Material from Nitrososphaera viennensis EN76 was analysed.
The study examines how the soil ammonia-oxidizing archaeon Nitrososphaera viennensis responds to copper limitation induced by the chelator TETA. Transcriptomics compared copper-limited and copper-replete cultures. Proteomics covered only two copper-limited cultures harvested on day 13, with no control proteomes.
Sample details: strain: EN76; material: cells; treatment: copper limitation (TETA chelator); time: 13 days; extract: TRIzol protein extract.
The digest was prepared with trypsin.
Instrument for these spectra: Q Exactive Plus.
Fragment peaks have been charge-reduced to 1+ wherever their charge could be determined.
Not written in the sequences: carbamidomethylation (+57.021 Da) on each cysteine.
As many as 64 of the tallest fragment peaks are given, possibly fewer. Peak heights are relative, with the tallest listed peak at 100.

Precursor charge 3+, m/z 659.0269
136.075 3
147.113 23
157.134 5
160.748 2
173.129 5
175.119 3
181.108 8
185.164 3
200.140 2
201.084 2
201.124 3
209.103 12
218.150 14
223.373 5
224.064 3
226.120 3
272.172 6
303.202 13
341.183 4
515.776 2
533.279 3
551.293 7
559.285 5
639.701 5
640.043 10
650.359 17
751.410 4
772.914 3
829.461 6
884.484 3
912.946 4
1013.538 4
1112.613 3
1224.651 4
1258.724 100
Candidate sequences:
1) HAGVSVVTPDKFFSSVVAK: 0.90
Chemical formula: C91H143N23O26; Theoretical neutral mass: 1974.0575 Da; Error: +0.7 ppm; Share of listed intensity explained: 35%; Bonds covered: 7 of 18; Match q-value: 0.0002; Protein: Putative THUMP domain protein (NVIE_010190, A0A060HIU3); Residues: 156-174; Organism: Nitrososphaera viennensis; Order not fixed by the main ion series: H1-A2, G3-V6, P9-K11, F12-V17
Identified fragments: 147.113 = y1+, 181.108 = a2+, 200.140 = y2-H2O+, 201.124 = y2-NH3+, 209.103 = b2+, 218.150 = y2+, 341.183 = internal-PDK, 533.279 = b6-H2O+, 551.293 = b6+, 650.359 = b7+, 751.410 = b8+, 884.484 = y8+, 1224.651 = y11+